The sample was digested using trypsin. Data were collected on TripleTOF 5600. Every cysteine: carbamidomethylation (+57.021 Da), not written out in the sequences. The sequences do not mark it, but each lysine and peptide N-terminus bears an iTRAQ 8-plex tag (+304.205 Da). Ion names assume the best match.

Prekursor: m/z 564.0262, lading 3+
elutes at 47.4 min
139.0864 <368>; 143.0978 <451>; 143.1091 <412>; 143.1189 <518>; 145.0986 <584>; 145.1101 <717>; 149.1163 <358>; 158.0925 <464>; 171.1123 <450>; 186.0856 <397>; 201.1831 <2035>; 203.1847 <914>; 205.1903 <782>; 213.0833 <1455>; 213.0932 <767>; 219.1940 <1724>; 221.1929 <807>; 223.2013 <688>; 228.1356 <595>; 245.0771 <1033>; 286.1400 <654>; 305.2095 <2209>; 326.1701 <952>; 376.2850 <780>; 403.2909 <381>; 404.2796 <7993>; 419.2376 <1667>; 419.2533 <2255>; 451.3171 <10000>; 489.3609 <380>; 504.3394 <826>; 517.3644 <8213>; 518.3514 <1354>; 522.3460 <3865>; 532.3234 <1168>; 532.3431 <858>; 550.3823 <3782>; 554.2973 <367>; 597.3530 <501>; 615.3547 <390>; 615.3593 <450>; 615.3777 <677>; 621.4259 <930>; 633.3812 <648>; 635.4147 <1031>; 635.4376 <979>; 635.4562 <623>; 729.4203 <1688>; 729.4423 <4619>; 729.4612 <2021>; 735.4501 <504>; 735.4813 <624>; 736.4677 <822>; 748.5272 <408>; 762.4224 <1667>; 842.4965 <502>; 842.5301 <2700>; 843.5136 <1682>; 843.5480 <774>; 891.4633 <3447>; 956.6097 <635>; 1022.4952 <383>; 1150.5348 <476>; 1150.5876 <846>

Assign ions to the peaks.
- 451.3171: y1
- 550.3823: y2
- 621.4259: y3
- 404.2796: b1
- 517.3644: b2
- 729.4423: b4
- 842.5301: b5
- 376.2850: a1
- 489.3609: a2
- 143.1189: AV-CO internal
- 158.0925: NA-CO internal
- 171.1123: AV internal
- 186.0856: NA internal
- 228.1356: LN internal
- 326.1701: IPD internal
- 305.2095: cleaved tag

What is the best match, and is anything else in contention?
VIPDLLNAVK
Conf.: 99%